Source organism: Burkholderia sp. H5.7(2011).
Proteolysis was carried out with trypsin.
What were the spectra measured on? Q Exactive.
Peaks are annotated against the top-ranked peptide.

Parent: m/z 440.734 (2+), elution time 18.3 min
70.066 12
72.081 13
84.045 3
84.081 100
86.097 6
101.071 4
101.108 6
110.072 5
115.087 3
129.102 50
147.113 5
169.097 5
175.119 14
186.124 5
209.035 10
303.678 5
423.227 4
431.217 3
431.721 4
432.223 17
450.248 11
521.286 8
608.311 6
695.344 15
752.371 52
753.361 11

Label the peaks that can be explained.
y_1+ at 175.119 | y_4+ at 450.248 | y_5+ at 521.286 | y_6+ at 608.311 | y_7+ at 695.344 | y_8+ at 752.371 | b_2+ at 186.124 | b_2-NH3+ at 169.097 | a_1+ at 101.108 | parent-NH3++ at 432.223 | imm. K-NH3 at 84.081

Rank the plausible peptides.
{"KGSSAFAGR": "99%"}

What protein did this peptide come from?
Modulator of DNA gyrase family protein (DM43_2557, A0AA89CJ87, Burkholderia cepacia), residues 283 to 291 (shared; other genes: 3).